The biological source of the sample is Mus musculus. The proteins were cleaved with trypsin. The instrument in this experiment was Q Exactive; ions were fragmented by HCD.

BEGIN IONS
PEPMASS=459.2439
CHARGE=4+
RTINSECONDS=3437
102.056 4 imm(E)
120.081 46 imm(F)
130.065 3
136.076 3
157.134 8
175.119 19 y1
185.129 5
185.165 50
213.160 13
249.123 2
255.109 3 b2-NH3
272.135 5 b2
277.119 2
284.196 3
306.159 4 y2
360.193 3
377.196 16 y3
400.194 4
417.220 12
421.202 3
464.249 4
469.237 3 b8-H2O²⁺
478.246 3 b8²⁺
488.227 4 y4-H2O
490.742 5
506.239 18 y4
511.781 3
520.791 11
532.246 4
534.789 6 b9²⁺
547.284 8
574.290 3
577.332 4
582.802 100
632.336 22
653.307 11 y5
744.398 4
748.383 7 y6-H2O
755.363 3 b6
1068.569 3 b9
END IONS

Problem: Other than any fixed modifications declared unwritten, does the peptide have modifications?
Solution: The answer is no.

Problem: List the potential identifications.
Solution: DRPKEESLLLFEAMR (99%)

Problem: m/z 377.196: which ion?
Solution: The annotation at m/z 377.196 is y3, which stands for the last 3 residues (AMR), charge 1+.